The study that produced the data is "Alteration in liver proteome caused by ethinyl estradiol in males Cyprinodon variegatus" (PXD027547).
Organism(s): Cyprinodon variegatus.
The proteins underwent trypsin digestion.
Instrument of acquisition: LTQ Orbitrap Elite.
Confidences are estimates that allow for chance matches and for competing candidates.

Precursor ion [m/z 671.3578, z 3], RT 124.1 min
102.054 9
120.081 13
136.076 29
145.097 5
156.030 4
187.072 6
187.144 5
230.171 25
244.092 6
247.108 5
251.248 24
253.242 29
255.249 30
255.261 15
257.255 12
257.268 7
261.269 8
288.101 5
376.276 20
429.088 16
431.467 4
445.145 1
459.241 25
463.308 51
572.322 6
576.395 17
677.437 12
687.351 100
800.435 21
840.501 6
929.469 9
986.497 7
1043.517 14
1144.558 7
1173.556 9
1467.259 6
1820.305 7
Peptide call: [TMT6plex]-NDLDIEGGEYTLSK[TMT6plex], probability 99%
Formula: C82[13C]8H144N18[15N]2O31
Theoretical neutral mass: 2011.0515 Da
Mass error: +0.0 ppm
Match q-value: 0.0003
Protein match: C3/C5 convertase (A0A3Q2CA44)
Assigned peaks:
ion	m/z
y1	376.28
y2	463.31
y3	576.40
y4	677.44
y5	840.50
b2	459.24
b3	572.32
b4	687.35
b5	800.44
b6	929.47
b7	986.50
b8	1043.52
EG internal	187.07
EGG internal	244.09
imm. E	102.05
imm. Y	136.08
cleaved tag	230.17